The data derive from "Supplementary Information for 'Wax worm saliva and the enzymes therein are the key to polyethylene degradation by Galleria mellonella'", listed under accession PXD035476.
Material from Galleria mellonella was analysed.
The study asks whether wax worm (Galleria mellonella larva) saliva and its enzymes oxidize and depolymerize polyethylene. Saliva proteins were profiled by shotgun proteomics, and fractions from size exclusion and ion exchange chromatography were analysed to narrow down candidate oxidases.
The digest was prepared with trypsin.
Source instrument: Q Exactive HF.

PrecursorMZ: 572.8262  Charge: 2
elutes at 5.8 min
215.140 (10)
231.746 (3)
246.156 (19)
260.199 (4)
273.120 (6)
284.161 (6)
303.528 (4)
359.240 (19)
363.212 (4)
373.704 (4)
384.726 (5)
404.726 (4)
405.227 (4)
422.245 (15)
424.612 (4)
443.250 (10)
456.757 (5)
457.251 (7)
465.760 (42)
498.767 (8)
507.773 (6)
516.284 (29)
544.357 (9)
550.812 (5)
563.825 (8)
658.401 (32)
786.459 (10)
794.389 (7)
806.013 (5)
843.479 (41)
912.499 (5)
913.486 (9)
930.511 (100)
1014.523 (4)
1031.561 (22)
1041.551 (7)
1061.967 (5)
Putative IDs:
  LTSGQNK[+57.0215]IAR, probable
Modifications: carbamidomethylation on K7
Precursor error: +1.6 ppm
Intensity explained: 82%
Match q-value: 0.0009
Protein match: Arylphorin (LOC113516268, Q24995)
Species: Galleria mellonella
Peak labels: 246.156 is y2, 359.240 is y3, 544.357 is y4, 658.401 is y5, 786.459 is y6, 843.479 is y7, 422.245 is y7(2+), 930.511 is y8, 465.760 is y8(2+), 1031.561 is y9, 516.284 is y9(2+), 215.140 is b2, 912.499 is y8-18, 913.486 is y8-17, 456.757 is y8-18(2+), 457.251 is y8-17(2+), 507.773 is y9-17(2+), 284.161 is b3-18, 563.825 is parent-18(2+), 273.120 is int(SGQ)